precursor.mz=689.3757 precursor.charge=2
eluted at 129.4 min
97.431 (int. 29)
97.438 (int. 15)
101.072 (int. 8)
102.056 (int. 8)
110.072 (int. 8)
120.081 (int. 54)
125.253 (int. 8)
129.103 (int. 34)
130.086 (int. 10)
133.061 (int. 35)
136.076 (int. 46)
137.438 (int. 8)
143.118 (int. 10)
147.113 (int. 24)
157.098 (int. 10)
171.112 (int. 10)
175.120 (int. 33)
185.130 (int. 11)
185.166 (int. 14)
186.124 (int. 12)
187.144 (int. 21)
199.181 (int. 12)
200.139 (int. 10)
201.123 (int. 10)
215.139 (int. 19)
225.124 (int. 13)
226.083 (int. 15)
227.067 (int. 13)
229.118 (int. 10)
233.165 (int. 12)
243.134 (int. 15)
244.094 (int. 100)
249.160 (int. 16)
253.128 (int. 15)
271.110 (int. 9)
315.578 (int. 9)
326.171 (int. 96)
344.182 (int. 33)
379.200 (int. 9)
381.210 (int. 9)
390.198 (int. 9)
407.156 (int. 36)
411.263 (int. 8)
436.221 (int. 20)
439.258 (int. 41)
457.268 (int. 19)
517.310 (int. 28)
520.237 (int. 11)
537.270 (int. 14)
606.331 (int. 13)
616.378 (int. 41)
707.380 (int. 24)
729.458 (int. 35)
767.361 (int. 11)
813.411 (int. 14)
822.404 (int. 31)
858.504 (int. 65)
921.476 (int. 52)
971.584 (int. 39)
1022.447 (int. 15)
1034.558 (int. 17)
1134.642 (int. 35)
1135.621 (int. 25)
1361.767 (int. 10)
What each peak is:
mz,ion
175.120,y1+ +R
517.310,y5+
616.378,y6+ +V
729.458,y7+ +L
858.504,y8+ +E
971.584,y9+ +L
1134.642,y10+ +Y
244.094,b2+ +DQ
407.156,b3+ +Y
520.237,b4+ +L
226.083,b2-H2O+
227.067,b2-NH3+
101.072,imm. Q
102.056,imm. E
136.076,imm. Y
Best match: DQYLELVSAALR
Match confidence: 0.99
Modifications: none
Formula: C61H100N16O20
Theoretical neutral mass: 1376.7300 Da
Bonds covered: 7 of 11
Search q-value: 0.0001

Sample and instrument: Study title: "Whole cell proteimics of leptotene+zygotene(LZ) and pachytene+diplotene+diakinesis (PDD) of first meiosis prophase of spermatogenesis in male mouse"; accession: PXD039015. Source organism: Mus musculus. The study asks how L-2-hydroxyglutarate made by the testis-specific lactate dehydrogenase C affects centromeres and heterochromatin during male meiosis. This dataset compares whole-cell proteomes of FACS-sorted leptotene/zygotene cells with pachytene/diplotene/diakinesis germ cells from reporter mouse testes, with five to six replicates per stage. Protease for the digest: trypsin. Setup: Q Exactive Plus, HCD.